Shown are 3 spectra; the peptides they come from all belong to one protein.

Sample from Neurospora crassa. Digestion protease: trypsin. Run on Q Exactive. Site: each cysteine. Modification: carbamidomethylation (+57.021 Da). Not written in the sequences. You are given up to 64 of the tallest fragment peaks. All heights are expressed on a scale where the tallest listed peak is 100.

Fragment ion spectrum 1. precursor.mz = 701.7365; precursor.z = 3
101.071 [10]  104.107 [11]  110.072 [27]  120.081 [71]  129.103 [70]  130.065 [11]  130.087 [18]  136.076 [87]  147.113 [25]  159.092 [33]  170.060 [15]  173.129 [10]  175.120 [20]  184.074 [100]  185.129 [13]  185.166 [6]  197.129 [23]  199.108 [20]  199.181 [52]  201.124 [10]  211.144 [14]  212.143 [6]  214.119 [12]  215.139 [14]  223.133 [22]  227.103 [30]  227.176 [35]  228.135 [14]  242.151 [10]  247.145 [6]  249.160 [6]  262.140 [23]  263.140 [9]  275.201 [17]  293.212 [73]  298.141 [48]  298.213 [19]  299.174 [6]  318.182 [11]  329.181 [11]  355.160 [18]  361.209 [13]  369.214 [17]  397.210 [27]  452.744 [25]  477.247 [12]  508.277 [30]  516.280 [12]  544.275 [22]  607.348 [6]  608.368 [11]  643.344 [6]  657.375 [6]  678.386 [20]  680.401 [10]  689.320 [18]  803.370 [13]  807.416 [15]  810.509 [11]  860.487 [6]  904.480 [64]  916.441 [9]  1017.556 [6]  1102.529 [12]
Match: LLAITNLAYILPEAVFVDK (confidence 90%)
Fragment annotation: {"Imm-Y": 136.076, "Imm-F": 120.081, "y(1)-H2O": 129.103, "y(8)": 904.480, "a(2)": 199.181, "int. PEA": 298.141, "b(2)": 227.176, "y(4)": 508.277, "int. PEAV": 397.210, "y(8)^2+": 452.744, "y(1)": 147.113, "y(2)": 262.140, "int. PEAVF": 544.275, "y(6)": 678.386, "b(3)": 298.213, "y(1)-NH3": 130.087, "y(3)": 361.209, "int. AVF": 318.182, "b(8)": 810.509, "int. ITN": 329.181, "int. PEAVFV": 643.344, "y(5)": 607.348, "y(9)": 1017.556, "int. NLA": 299.174}

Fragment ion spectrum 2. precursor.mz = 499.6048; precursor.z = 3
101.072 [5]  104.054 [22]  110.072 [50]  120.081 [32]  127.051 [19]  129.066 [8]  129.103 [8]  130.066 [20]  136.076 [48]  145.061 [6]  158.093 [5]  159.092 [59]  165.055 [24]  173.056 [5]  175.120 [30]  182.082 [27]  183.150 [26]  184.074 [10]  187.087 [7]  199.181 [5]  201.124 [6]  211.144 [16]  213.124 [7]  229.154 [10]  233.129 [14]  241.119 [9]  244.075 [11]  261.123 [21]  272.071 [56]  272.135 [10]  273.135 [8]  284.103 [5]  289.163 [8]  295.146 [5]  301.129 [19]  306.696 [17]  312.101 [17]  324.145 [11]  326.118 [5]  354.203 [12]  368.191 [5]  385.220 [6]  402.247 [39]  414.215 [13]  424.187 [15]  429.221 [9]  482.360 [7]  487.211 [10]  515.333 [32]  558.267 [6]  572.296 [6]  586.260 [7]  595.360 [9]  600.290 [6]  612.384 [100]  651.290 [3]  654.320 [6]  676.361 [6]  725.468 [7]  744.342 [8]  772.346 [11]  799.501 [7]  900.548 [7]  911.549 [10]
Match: GDLYHWIPLLNR (confidence 99%)
Fragment annotation: {"y(5)": 612.384, "Imm-W": 159.092, "Imm-H": 110.072, "Imm-Y": 136.076, "y(3)": 402.247, "y(4)": 515.333, "y(1)": 175.120, "int. IP-CO": 183.150, "int. YH": 301.129, "y(5)^2+": 306.696, "int. IP": 211.144, "int. LYH": 414.215, "int. HW": 324.145, "b(6)": 772.346, "int. YHW": 487.211, "y(7)": 911.549, "y(2)-NH3": 272.135, "y(5)-NH3": 595.360, "y(2)": 289.163, "int. YH-CO": 273.135, "b(5)": 586.260, "y(6)": 725.468, "a(5)": 558.267, "y(3)-NH3": 385.220, "a(2)": 145.061, "b(2)": 173.056, "y(1)-NH3": 158.093}

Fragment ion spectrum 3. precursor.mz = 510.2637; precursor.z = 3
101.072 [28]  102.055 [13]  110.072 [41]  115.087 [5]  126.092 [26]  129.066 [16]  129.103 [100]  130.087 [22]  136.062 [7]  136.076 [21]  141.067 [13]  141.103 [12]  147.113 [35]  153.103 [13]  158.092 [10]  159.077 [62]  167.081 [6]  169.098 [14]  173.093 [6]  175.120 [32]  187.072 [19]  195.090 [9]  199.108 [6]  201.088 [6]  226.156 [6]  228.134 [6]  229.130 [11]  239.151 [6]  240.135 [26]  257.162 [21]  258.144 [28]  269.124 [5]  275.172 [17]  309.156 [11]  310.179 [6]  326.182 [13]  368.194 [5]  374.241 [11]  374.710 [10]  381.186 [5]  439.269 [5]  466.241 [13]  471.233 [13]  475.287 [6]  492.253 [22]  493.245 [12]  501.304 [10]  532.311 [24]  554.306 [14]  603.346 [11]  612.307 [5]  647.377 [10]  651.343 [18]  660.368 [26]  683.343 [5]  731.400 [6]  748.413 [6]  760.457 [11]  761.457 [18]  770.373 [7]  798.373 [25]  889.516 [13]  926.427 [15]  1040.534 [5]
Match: DAQRPTEAGAGTVQK (confidence 99%)
Fragment annotation: {"y(1)-H2O": 129.103, "a(2)": 159.077, "y(1)": 147.113, "Imm-Q": 101.072, "y(2)-NH3": 258.144, "y(7)": 660.368, "b(7)": 798.373, "y(5)": 532.311, "y(1)-NH3": 130.087, "y(2)-H2O": 257.162, "b(2)": 187.072, "y(2)": 275.172, "b(9)": 926.427, "Imm-E": 102.055, "b(4)": 471.233, "y(6)": 603.346, "y(3)": 374.241, "y(8)": 731.400, "y(4)": 475.287, "y(11)-H2O": 1040.534}

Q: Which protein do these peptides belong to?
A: E3 ubiquitin-protein ligase TOM1-like (B11B22.010, Q9P4Z1).